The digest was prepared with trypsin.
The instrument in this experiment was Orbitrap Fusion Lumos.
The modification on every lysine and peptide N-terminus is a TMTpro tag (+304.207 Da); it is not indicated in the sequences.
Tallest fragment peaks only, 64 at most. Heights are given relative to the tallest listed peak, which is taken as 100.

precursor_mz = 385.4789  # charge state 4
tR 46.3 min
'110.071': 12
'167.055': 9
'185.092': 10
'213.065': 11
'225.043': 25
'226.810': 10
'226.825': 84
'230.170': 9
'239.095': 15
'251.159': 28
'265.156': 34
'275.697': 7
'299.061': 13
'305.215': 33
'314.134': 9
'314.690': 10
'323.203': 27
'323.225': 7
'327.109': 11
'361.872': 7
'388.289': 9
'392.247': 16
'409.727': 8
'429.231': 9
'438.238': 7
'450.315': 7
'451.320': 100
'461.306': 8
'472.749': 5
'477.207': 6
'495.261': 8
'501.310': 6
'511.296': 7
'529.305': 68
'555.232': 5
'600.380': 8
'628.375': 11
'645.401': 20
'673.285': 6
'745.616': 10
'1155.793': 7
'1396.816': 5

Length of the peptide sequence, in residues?
Residue count: 8.

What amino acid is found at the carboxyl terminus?
The residue is lysine (K).

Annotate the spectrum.
- 451.320: y1+ +K
- 275.697: y2++ +V
- 392.247: b1+ +S
- 529.305: b2+ +H
- 265.156: b2++
- 628.375: b3+ +V
- 314.690: b3++
- 409.727: b4++ +W(kyn)
- 438.238: b5++ +G
- 495.261: b6++ +N
- 511.296: b2-H2O+
- 429.231: b5-H2O++
- 501.310: a2+
- 600.380: a3+
- 110.071: imm. H
- 305.215: tag ion

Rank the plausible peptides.
SHVW(kyn)GNVK
Confidence: 90%
Also possible: none